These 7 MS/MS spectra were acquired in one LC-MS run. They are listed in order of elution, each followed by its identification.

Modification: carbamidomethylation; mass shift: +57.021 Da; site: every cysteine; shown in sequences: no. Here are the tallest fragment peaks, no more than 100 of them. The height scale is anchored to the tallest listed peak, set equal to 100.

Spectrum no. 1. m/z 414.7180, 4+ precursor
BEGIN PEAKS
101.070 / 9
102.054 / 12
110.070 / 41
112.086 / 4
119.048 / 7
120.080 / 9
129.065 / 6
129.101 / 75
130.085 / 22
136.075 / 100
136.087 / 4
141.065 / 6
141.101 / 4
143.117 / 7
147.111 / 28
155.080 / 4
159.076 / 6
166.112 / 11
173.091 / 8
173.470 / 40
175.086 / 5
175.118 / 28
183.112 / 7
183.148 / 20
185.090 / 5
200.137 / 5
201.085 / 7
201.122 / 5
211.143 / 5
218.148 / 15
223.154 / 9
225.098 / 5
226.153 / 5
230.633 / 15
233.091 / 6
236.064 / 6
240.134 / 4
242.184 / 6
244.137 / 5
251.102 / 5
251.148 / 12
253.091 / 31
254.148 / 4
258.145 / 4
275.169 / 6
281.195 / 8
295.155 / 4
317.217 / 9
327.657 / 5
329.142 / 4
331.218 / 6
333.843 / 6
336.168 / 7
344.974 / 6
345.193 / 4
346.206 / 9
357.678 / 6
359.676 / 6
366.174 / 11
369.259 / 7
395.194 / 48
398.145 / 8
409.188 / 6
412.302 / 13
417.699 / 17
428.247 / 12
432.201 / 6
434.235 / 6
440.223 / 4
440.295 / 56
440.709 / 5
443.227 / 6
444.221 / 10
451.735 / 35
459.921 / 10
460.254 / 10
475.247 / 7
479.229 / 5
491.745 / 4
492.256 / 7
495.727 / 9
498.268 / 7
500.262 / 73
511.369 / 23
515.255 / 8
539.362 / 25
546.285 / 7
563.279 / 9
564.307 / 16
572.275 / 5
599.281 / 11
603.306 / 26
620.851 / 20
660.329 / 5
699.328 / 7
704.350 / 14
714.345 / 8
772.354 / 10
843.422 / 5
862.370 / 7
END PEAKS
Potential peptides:
1. YDHLKPIAEEERR, confident, 99%
Precursor error: +0.1 ppm
Order not fixed by the main ion series: none
Assignments: 102.05 -> Imm-E; 110.07 -> Imm-H; 112.09 -> Imm-R-NH3; 136.08 -> Imm-Y; 166.11 -> y2^2; 175.12 -> y1; 230.63 -> y3^2; 251.10 -> a2; 295.16 -> y4^2; 331.22 -> y2; 333.84 -> y8^3; 345.19 -> y11^4; 359.68 -> y5^2; 366.17 -> int DHL; 395.19 -> y6^2; 398.15 -> b3-H2O; 434.24 -> b7^2; 451.74 -> y7^2; 459.92 -> y11^3; 460.25 -> y3; 491.75 -> y8-NH3^2; 498.27 -> y12^3; 500.26 -> y8^2; 564.31 -> y9^2; 572.28 -> y4-NH3; 620.85 -> y10^2; 772.35 -> y6-NH3
Probable second peptide in the scan: RIVAVTGAEAQK (3+), giving 147.11 -> y1; 275.17 -> y2; 346.21 -> y3; 369.26 -> b3; 440.30 -> b4; 475.25 -> y4; 539.36 -> b5; 546.29 -> y5; 603.31 -> y6; 704.35 -> y7

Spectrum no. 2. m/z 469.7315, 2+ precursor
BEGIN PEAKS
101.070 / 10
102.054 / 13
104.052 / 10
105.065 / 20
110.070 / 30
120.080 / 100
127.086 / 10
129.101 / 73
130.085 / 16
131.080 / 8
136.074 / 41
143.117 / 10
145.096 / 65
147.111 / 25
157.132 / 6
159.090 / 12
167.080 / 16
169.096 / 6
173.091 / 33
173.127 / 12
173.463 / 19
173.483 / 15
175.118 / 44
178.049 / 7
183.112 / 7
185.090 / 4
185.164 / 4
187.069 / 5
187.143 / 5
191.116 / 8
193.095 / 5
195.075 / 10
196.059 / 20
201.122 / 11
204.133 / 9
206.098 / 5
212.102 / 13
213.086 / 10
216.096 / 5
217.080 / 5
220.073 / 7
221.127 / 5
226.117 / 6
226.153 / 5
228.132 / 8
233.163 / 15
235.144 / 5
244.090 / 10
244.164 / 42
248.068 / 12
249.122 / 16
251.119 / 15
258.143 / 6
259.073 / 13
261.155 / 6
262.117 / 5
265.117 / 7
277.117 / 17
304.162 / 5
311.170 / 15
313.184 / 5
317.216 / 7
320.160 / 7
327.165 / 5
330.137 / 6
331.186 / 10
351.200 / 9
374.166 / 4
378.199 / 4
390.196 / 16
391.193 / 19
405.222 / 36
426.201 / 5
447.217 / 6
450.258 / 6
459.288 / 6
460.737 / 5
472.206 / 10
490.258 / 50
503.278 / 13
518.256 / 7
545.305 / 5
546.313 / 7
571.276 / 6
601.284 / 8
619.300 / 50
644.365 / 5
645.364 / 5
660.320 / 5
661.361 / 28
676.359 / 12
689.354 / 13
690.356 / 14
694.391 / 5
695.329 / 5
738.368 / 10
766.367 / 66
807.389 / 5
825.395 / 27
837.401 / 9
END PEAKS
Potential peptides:
1. TAFEVTDR, confident, 99%
Precursor error: -2.2 ppm
Order not fixed by the main ion series: T6-D7
Assignments: 102.05 -> Imm-E; 120.08 -> Imm-F; 145.10 -> a2; 173.09 -> b2; 175.12 -> y1; 320.16 -> b3; 374.17 -> y3-NH3; 391.19 -> y3; 490.26 -> y4; 601.28 -> y5-H2O; 619.30 -> y5; 766.37 -> y6; 837.40 -> y7

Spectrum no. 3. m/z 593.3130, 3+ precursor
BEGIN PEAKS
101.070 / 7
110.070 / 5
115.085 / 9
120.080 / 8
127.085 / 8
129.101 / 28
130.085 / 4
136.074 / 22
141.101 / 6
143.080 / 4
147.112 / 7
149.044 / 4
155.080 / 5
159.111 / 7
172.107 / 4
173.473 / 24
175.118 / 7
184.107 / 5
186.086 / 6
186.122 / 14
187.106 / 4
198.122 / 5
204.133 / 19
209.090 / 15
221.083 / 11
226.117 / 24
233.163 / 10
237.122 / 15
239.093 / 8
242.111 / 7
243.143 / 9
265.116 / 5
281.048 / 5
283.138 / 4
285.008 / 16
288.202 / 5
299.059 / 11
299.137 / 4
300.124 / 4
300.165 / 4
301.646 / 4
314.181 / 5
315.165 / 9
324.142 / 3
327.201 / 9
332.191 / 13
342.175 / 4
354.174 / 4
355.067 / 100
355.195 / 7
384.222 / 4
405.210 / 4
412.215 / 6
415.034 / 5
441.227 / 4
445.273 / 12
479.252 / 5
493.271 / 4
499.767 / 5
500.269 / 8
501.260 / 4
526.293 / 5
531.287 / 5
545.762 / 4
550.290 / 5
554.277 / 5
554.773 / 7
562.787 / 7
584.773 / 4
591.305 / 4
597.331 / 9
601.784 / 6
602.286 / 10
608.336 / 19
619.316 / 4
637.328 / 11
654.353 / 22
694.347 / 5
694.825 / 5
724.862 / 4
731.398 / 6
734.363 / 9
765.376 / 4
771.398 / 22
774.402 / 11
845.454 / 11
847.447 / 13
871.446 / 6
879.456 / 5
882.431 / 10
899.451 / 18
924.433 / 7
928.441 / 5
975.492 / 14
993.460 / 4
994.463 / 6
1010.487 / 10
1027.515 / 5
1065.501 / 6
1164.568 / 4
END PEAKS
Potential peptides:
1. NKPSGLGPQQYYLQGK, confident, 99%
Precursor error: +0.7 ppm
Order not fixed by the main ion series: N1-K2, P3-L6
Assignments: 101.07 -> Imm-Q; 129.10 -> y1-H2O; 130.09 -> y1-NH3; 136.07 -> Imm-Y; 147.11 -> y1; 186.12 -> y2-H2O; 187.11 -> y2-NH3; 204.13 -> y2; 226.12 -> b2-NH3; 242.11 -> int PSG; 243.14 -> b2; 283.14 -> int GPQ; 314.18 -> y3-H2O; 315.17 -> y3-NH3; 332.19 -> y3; 354.17 -> int PQQ; 355.20 -> int PSGL; 405.21 -> int YLQ; 412.22 -> int PSGLG; 445.27 -> y4; 554.28 -> y9-NH3^2; 562.79 -> y9^2; 597.33 -> b6; 608.34 -> y5; 637.33 -> b7-NH3; 654.35 -> b7; 771.40 -> y6; 879.46 -> b9; 882.43 -> y7-NH3; 899.45 -> y7; 1010.49 -> y8-NH3; 1027.52 -> y8; 1164.57 -> y10-NH3

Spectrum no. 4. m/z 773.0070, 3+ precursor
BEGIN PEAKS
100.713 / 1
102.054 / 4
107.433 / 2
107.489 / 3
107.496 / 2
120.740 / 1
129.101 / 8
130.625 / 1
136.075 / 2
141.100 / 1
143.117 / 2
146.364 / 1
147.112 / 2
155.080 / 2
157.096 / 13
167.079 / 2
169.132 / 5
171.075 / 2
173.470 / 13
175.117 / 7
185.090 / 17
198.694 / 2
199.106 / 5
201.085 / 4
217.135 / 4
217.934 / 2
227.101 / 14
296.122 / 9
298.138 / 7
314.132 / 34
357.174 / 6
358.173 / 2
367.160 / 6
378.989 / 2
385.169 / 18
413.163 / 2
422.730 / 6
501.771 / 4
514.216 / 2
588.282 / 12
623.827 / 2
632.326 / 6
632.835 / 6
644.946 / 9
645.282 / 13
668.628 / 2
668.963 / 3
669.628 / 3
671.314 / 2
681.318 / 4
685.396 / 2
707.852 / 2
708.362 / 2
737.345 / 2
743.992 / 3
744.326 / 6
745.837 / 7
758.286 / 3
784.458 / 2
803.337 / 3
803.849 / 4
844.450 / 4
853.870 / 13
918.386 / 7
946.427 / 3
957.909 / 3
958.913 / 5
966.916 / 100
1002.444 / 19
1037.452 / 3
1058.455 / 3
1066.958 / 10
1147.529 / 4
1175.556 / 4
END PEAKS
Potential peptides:
1. SPEAPETDEADSEDARLEAER, confident, 99%
Precursor error: +0.1 ppm
Order not fixed by the main ion series: A10-D11, S12-D14, A15-E20
Assignments: 102.05 -> Imm-E; 157.10 -> a2; 167.08 -> b2-H2O; 175.12 -> y1; 185.09 -> b2; 199.11 -> int PE-CO; 201.09 -> int EA; 227.10 -> int PE; 296.12 -> b3-H2O; 298.14 -> int PEA; 314.13 -> b3; 357.17 -> a4; 358.17 -> y3-NH3; 367.16 -> b4-H2O; 385.17 -> b4; 422.73 -> y7^2; 588.28 -> y10^2; 668.63 -> y18^3; 668.96 -> y18^3 iso1; 681.32 -> y12^2; 743.99 -> y20^3; 744.33 -> y20^3 iso1; 745.84 -> y13^2; 803.34 -> y14^2; 844.45 -> y7; 853.87 -> y15^2; 918.39 -> y16^2; 957.91 -> y17-H2O^2; 966.92 -> y17^2; 1002.44 -> y18^2; 1058.46 -> y19-NH3^2; 1066.96 -> y19^2; 1175.56 -> y10

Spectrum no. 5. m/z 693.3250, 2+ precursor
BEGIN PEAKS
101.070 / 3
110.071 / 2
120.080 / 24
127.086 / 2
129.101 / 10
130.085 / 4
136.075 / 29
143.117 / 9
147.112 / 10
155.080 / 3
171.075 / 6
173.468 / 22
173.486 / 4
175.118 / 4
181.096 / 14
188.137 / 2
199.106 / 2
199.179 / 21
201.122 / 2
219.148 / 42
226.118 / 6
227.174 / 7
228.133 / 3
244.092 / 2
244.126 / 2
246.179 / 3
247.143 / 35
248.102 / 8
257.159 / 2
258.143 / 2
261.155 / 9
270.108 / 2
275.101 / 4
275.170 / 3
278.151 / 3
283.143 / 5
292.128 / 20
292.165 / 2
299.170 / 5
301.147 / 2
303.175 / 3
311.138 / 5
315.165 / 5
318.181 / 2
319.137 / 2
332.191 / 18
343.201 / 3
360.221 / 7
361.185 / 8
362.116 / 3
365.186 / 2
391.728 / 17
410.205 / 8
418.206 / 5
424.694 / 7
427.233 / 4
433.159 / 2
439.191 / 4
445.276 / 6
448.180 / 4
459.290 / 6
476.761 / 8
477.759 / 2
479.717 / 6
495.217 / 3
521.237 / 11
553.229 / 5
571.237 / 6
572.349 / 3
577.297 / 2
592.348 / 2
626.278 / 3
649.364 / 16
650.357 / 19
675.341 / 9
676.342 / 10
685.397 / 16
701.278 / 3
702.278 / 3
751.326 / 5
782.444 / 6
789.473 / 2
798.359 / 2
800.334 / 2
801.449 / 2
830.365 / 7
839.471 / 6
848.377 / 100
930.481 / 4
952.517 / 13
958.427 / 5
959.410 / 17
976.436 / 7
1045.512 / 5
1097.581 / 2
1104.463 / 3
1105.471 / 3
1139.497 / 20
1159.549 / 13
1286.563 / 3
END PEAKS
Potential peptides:
1. VFYQPTEGGEMK, confident, 99%
Precursor error: +1.5 ppm
Order not fixed by the main ion series: T6-E7, G8-E10
Assignments: 101.07 -> Imm-Q; 120.08 -> Imm-F; 129.10 -> y1-H2O; 130.09 -> y1-NH3; 136.08 -> Imm-Y; 147.11 -> y1; 181.10 -> int PT-H2O; 199.11 -> int PT; 219.15 -> a2; 226.12 -> int QP; 244.09 -> int EGG; 247.14 -> b2; 278.15 -> y2; 283.14 -> int FY-CO; 292.13 -> int YQ; 311.14 -> int FY; 410.21 -> b3; 424.69 -> y8^2; 479.72 -> y9-H2O^2; 521.24 -> y5; 571.24 -> int PTEGGE; 751.33 -> y7; 830.37 -> y8-H2O; 848.38 -> y8; 958.43 -> y9-H2O; 959.41 -> y9-NH3; 976.44 -> y9; 1139.50 -> y10; 1286.56 -> y11

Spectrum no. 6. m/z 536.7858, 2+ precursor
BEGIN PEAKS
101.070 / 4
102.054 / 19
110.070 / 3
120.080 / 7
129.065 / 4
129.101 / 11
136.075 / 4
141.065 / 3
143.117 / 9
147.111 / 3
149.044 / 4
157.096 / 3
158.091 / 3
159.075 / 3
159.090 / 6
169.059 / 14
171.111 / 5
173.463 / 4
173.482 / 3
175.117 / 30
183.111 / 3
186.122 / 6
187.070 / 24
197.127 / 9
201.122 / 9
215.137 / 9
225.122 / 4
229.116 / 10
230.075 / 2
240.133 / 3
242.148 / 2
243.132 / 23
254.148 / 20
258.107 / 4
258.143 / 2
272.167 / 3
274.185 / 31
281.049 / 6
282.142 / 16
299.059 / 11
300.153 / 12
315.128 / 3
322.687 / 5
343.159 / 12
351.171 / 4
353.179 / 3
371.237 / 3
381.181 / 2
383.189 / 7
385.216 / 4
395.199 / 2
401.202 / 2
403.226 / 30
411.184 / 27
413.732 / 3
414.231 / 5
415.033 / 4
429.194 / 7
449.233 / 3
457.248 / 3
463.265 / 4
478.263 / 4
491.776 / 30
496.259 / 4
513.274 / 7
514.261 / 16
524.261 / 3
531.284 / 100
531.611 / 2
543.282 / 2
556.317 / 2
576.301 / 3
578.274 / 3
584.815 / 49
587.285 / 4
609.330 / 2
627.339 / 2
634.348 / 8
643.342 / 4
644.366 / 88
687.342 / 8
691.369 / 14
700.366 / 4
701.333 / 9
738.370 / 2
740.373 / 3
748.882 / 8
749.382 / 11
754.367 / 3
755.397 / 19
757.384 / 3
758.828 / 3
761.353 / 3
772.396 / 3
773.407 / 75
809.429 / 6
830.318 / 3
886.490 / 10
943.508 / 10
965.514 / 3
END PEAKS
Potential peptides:
1. EGLEIQEVR, confident, 99%
Precursor error: +0.9 ppm
Order not fixed by the main ion series: none
Assignments: 101.07 -> Imm-Q; 102.05 -> a1; 143.12 -> int GL-CO; 158.09 -> y1-NH3; 159.08 -> a2; 169.06 -> b2-H2O; 171.11 -> int GL; 175.12 -> y1; 187.07 -> b2; 201.12 -> int EV-CO; 215.14 -> int LE-CO; 225.12 -> int LE-H2O; 229.12 -> int EV; 242.15 -> int IQ; 243.13 -> int LE; 258.11 -> int QE; 274.19 -> y2; 282.14 -> b3-H2O; 300.15 -> b3; 322.69 -> y5^2; 385.22 -> y3-H2O; 401.20 -> a4; 403.23 -> y3; 411.18 -> b4-H2O; 429.19 -> b4; 513.27 -> y4-H2O; 514.26 -> y4-NH3; 531.28 -> y4; 627.34 -> y5-NH3; 644.37 -> y5; 755.40 -> y6-H2O; 773.41 -> y6; 886.49 -> y7; 943.51 -> y8

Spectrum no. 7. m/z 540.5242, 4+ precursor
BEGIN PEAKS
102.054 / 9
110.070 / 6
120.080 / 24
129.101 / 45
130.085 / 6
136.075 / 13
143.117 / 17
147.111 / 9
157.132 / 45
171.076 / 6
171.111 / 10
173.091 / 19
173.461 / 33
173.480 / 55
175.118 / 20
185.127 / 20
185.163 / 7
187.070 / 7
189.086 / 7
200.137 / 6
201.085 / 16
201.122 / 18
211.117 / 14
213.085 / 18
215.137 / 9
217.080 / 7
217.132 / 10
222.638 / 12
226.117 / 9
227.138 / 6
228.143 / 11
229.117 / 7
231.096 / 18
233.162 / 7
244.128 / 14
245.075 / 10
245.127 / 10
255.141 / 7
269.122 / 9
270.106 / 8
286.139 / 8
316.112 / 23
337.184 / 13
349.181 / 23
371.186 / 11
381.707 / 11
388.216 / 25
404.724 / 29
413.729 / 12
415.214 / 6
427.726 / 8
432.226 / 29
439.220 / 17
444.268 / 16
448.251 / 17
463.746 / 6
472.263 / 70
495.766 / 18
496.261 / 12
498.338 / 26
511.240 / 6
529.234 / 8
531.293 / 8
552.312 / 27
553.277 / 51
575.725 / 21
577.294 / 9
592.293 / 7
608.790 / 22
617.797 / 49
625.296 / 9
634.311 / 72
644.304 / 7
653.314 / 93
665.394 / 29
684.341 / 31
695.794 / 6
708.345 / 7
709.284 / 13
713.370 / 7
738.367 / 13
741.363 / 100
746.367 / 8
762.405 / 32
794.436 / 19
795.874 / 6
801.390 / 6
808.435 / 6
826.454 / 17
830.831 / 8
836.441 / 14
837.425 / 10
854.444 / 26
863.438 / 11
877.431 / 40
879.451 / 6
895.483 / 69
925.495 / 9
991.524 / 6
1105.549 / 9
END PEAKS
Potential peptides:
1. ARPFPDGLAEDIDKGEVSSR, confident, 99%
Precursor error: +1.0 ppm
Order not fixed by the main ion series: A1-R2, P3-F4
Assignments: 102.05 -> Imm-E; 120.08 -> Imm-F; 143.12 -> int GL-CO; 157.13 -> int LA-CO; 171.11 -> int GL; 173.09 -> int AE-CO; 175.12 -> y1; 185.13 -> int LA; 187.07 -> int GE; 201.09 -> int AE; 201.12 -> int DI-CO; 211.12 -> b2-NH3; 213.09 -> int PD; 217.08 -> int ED-CO; 228.14 -> b2; 229.12 -> int DI; 244.13 -> int DK; 245.08 -> int ED; 245.13 -> y2-NH3; 270.11 -> int PDG; 286.14 -> int DGL; 316.11 -> int AED; 349.18 -> y3; 371.19 -> b7^2; 381.71 -> y7^2; 427.73 -> b8^2; 439.22 -> y8^2; 444.27 -> a4; 448.25 -> y4; 472.26 -> b4; 495.77 -> y9^2; 553.28 -> y10^2; 577.29 -> y5; 608.79 -> y11-H2O^2; 617.80 -> y11^2; 634.31 -> y6; 644.30 -> y12-H2O^2; 653.31 -> y12^2; 684.34 -> b6; 713.37 -> a7; 738.37 -> y14^2; 741.36 -> b7; 762.41 -> y7; 795.87 -> y15^2; 826.45 -> a8; 836.44 -> b8-H2O; 837.43 -> b8-NH3; 854.44 -> b8; 877.43 -> y8; 925.50 -> b9; 1105.55 -> y10

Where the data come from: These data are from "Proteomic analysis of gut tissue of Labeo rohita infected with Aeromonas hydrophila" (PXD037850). The sample is from Labeo rohita. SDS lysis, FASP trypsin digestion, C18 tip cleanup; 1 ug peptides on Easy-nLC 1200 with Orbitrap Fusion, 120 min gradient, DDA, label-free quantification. Experimental condition: material: intestine tissue; treatment: vehicle (PBS injection); time: 48 hours post infection. Digest: trypsin. Acquired on Orbitrap Fusion with HCD.